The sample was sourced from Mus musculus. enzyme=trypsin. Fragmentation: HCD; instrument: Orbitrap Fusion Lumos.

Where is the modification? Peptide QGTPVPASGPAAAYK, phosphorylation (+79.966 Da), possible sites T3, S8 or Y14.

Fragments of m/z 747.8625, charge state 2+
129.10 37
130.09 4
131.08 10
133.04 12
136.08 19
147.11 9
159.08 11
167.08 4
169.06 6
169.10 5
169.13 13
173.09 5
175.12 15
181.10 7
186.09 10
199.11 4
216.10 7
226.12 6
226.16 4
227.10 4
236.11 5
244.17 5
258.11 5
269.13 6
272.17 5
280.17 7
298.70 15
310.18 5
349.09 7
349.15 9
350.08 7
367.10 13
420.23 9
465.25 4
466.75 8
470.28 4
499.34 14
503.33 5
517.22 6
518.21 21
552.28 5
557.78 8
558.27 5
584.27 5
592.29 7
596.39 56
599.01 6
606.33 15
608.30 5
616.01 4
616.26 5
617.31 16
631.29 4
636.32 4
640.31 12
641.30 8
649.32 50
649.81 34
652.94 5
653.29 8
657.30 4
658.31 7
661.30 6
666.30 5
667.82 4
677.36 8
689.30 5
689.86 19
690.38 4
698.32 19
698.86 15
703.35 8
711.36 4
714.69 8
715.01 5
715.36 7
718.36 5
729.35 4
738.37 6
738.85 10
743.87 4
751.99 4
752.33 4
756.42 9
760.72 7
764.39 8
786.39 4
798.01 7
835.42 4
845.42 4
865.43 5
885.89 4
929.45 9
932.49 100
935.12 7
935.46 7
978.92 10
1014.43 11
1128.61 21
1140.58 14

When tested against b3 at 367.10, y10 at 932.49 and y12 at 1128.61, the placement at T3 holds and the placement at S8 does not. It is T3, and not Y14, that fits b3 at 367.10, y10 at 932.49 and y12 at 1128.61. The site of modification is T3; the peptide is QGT[Phospho]PVPASGPAAAYK.

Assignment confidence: high
Ions assigned: 147.11 [y1], 310.18 [y2], 677.36 [y7], 764.39 [y8], 835.42 [y9], 932.49 [y10], 466.75 [y10^2], 1128.61 [y12], 186.09 [b2], 367.10 [b3], 129.10 [y1-H2O], 130.09 [y1-NH3], 606.33 [y13-H3PO4^2], 169.06 [b2-NH3], 269.13 [b3-H3PO4], 349.09 [b3-H2O], 350.08 [b3-NH3], 465.25 [b5-H3PO4], 698.86 [p-H3PO4^2], 738.85 [p-H2O^2], 216.10 [ASG internal], 226.12 [GPA internal], 136.08 [immonium Y]